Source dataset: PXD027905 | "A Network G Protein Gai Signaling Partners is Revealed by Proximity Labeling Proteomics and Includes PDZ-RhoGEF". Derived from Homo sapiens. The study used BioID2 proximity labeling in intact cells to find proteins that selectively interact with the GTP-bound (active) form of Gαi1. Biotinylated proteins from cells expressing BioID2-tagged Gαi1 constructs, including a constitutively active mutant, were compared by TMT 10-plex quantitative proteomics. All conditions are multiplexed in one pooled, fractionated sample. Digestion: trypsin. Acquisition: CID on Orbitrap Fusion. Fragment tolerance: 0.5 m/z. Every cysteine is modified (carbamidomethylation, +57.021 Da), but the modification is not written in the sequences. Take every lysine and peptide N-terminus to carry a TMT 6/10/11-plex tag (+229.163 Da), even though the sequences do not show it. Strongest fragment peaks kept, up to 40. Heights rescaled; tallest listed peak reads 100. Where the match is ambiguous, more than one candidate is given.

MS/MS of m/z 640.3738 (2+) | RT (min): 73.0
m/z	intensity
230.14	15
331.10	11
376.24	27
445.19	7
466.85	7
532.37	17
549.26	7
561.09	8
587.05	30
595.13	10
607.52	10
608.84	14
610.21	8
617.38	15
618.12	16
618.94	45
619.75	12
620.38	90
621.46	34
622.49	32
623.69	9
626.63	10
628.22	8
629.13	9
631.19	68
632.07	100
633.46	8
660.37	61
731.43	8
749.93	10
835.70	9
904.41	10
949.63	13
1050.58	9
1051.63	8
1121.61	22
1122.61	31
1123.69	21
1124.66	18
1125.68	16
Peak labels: 376.24 y1, 620.38 y3, 835.70 y5, 949.63 y6, 331.10 b1, 445.19 b2, 532.37 b3, 660.37 b4, 904.41 b6, 731.43 y4-NH3, 631.19 p-H2O++, 621.46 y3 iso1
Peptide: TNSQPFK [fairly high]
Modified residues: only the fixed ones
Chemical formula: C52[13C]8H96N12[15N]2O16
Monoisotopic mass: 1278.7338 Da
Error: -0.6 ppm
Intensity explained: 41%
Backbone bonds with an ion: 5 of 6
Order taken from the database: P5-F6